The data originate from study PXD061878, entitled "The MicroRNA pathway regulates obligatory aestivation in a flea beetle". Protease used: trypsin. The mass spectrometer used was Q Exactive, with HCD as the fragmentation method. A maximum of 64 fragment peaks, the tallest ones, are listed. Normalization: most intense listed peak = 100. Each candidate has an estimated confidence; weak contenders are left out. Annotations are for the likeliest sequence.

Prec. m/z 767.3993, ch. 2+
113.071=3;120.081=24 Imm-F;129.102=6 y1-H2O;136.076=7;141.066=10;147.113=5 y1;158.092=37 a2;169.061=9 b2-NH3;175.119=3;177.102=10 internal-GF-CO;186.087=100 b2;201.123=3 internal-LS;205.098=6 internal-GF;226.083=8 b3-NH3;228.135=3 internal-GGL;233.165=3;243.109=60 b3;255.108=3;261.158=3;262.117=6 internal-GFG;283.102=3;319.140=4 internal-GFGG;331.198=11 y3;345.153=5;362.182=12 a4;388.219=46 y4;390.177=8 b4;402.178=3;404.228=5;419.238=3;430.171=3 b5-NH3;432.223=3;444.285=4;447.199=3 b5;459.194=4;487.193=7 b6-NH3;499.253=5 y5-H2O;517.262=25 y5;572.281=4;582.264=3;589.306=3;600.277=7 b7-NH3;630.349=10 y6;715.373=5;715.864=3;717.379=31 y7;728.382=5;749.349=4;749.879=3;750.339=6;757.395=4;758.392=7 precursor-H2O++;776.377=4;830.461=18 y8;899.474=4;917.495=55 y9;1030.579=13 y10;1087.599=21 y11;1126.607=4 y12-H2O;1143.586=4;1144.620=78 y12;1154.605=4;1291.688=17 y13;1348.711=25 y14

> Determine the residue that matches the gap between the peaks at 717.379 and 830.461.
Gap 113.082: leucine or isoleucine (L/I), residue mass 113.084.

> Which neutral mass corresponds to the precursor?
First m/z − 1.00728, then × 2: 1532.784 Da.

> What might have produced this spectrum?
NAGFGGLSLSIEGPSK
Assignment confidence: 0.99

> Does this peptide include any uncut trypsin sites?
No, none.

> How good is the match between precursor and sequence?
Calculated m/z 767.3990 implies an error of +0.4 ppm.

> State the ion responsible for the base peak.
Peak m/z 186.087 -> b2: the first 2 residues (NA), charge 1+.

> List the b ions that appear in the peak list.
b2, b3, b4 and b5.